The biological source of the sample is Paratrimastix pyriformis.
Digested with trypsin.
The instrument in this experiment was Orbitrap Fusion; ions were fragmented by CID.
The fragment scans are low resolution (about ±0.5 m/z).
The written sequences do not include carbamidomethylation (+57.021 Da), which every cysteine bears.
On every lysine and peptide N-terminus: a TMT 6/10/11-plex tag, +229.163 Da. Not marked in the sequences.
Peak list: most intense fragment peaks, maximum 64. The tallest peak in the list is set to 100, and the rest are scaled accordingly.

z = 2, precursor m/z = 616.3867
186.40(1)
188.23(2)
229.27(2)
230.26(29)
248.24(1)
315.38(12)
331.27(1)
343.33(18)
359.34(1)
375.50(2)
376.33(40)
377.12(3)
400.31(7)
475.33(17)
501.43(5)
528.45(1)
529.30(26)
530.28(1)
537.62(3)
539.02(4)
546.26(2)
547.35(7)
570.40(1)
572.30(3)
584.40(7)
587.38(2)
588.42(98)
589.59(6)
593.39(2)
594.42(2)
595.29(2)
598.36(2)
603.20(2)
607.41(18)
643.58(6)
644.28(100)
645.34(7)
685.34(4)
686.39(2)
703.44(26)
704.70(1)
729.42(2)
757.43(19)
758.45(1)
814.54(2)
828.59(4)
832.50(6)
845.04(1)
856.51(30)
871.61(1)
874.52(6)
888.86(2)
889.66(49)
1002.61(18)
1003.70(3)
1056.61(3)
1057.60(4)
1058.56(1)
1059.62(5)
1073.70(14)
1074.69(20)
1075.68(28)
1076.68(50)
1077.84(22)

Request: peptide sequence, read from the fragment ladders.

Precursor (2+) at m/z 616.3867: neutral mass 1230.759 Da.

The y series goes from the C-terminus, and its starting value is water plus a proton (19.018):
y1 376.33: +357.31 = K(+229.16)
y2 475.33: +99.00 = V
y3 588.42: +113.09 = L/I
y4 703.44: +115.02 = D
y5 832.50: +129.06 = E
y6 889.66: +57.16 = G
From the last y ion up to MH+: 342.11 = L/I with the terminal +229.16

b ions: N-terminus first, starting mass one proton (1.007):
b1 343.33: +342.32 = L/I with the terminal +229.16
b2 400.31: +56.98 = G
b3 529.30: +128.99 = E
b4 644.28: +114.98 = D
b5 757.43: +113.15 = L/I
b6 856.51: +99.08 = V
(MH+ - H2O) less the final b ion: 357.25 = K(+229.16)

Assigned peptide LGEDLVK, theoretical mass 1230.759 Da. The masses do not tell L from I, so that choice is not read from the ladders.

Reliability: 99%
Labelled peaks: 644.28 (b4) | 588.42 (y3) | 889.66 (y6) | 376.33 (y1) | 856.51 (b6) | 529.30 (b3) | 703.44 (y4) | 757.43 (b5) | 607.41 (precursor-H2O^2) | 343.33 (b1) | 475.33 (y2) | 315.38 (a1) | 400.31 (b2) | 645.34 (b4 iso1) | 832.50 (y5) | 589.59 (y3 iso1) | 501.43 (a3) | 828.59 (a6) | 530.28 (b3 iso1) | 758.45 (b5 iso1)